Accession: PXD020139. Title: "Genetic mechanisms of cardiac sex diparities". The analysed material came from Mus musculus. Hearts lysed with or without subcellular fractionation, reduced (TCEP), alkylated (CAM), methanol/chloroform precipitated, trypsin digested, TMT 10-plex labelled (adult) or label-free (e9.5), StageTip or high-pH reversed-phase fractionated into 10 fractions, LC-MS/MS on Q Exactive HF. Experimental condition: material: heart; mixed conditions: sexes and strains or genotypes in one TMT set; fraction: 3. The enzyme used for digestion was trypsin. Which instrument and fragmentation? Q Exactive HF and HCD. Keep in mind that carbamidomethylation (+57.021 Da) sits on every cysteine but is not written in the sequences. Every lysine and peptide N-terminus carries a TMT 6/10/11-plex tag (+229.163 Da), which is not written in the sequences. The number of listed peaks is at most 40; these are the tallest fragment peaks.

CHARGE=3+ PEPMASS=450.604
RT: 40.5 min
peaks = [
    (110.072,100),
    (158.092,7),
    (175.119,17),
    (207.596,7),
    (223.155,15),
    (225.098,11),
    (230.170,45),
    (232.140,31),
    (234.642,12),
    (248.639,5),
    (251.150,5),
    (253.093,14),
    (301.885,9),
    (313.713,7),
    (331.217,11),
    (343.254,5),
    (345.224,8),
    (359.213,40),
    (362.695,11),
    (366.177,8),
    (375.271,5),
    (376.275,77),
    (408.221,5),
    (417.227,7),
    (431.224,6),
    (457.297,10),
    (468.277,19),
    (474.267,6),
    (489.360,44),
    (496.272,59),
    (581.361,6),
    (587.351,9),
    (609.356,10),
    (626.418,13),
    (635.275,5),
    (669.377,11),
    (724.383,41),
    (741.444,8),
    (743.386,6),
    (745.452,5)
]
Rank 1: EHIDHIK (confidence 0.99)
Elemental formula: C55[13C]8H102N14[15N]2O16
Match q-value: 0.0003
Measured neutral mass: 1348.790 Da
Residues the ladder does not order: none
Fragment annotation:
ion	m/z
immonium H	110.072
y1+	376.275
b2+	496.272
whole tag	230.170
y2+	489.360
b4+	724.383
b1+	359.213
a2+	468.277
int HI-CO	223.155
int DH	253.093
y3+	626.418
b4++	362.695
a1+	331.217
int DH-CO	225.098
b3+	609.356
y4+	741.444
int HID	366.177
y3++	313.713
b5++	431.224
a3+	581.361
b2++	248.639
int HI	251.150